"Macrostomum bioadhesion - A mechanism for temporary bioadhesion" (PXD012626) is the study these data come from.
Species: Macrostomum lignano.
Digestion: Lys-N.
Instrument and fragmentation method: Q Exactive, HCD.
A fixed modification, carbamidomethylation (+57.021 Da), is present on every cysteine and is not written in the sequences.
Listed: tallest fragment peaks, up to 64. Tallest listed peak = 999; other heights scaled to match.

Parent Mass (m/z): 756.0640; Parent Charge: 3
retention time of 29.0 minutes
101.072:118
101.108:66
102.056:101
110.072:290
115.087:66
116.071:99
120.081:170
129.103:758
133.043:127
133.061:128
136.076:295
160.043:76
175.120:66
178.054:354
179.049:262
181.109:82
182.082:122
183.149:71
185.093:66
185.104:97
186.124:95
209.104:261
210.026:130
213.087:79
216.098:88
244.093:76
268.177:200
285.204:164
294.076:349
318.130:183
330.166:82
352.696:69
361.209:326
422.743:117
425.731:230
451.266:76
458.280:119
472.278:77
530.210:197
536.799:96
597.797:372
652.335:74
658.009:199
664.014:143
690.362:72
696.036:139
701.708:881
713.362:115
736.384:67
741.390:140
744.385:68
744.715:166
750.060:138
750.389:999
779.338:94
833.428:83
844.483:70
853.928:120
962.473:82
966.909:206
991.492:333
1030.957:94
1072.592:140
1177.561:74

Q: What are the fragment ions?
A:
182.08 y1+
451.27 y3+
361.21 y5++
425.73 y6++
597.80 y9++
853.93 y14++
991.49 y16++
713.36 y17+++
285.20 b2+
844.48 b7+
422.74 b7++
472.28 b8++
1072.59 b9+
536.80 b9++
352.70 y5-NH3++
833.43 y6-NH3+
962.47 y7-NH3+
1177.56 y9-NH3+
268.18 b2-NH3+
101.11 a1+
750.06 precursor-H2O+++
750.39 precursor-NH3+++
101.07 Q immonium
102.06 E immonium
120.08 F immonium
136.08 Y immonium

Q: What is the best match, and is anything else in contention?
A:
1. KRFQGINVENTEENRRLY (confident, 99%)